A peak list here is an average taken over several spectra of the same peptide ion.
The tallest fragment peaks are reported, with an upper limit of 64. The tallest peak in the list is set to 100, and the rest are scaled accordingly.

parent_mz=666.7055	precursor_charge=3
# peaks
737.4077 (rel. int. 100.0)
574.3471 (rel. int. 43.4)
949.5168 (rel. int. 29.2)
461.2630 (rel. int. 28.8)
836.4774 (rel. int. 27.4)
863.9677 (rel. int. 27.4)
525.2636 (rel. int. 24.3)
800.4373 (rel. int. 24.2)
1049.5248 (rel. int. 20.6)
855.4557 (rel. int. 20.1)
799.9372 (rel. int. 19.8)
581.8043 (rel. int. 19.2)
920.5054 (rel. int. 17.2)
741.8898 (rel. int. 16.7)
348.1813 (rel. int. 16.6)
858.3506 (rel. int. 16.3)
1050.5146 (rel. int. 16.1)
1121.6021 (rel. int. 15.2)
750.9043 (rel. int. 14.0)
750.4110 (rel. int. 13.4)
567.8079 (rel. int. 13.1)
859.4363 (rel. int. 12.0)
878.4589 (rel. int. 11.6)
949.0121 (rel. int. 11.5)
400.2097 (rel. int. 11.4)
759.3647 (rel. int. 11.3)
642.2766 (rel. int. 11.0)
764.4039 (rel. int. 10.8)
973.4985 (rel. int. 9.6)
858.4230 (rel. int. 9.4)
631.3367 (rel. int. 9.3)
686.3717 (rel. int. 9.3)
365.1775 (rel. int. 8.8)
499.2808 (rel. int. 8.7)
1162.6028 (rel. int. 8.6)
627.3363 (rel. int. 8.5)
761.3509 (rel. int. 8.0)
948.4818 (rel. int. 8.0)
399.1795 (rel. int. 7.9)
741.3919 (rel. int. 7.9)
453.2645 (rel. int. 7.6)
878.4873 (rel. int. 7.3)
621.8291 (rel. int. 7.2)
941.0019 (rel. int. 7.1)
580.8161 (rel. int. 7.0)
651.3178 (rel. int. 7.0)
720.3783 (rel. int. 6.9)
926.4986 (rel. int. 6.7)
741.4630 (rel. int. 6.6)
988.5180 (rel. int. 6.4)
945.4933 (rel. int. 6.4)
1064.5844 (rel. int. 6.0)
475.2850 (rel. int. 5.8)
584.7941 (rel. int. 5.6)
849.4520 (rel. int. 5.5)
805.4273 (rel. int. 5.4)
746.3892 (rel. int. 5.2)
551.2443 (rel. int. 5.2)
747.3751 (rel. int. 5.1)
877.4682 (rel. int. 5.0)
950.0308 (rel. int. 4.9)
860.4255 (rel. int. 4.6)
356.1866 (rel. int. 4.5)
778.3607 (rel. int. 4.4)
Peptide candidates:
1. TGLQVQHLGDLVYLISNK - very high
Calculated monoisotopic mass: 1997.0946 Da; Bonds covered: 16 of 17; Order taken from the database: S16-N17
Labelled peaks:
y6 737.4077
y5 574.3471
y4 461.2630
y7 836.4774
y15++ 863.9677
b10++ 525.2636
y14++ M+1 800.4373
b10 1049.5248
y15-NH3++ 855.4557
y14++ 799.9372
b11++ 581.8043
y16++ 920.5054
y13-NH3++ 741.8898
y3 348.1813
b10 M+1 1050.5146
y10 1121.6021
y13++ M+1 750.9043
y13++ 750.4110
y17++ 949.0121
b4 400.2097
b7 764.4039
b12++ 631.3367
y12++ 686.3717
b5 499.2808
b11 1162.6028
b6 627.3363
y13-H2O++ 741.3919
y6-NH3 720.3783
b17++ 926.4986
y9 1064.5844
y8++ 475.2850
b7-H2O 746.3892
b7-NH3 747.3751
b8 877.4682
int. QVQ 356.1866

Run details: The specimen is from Zea mays. Precursors were fragmented using CID.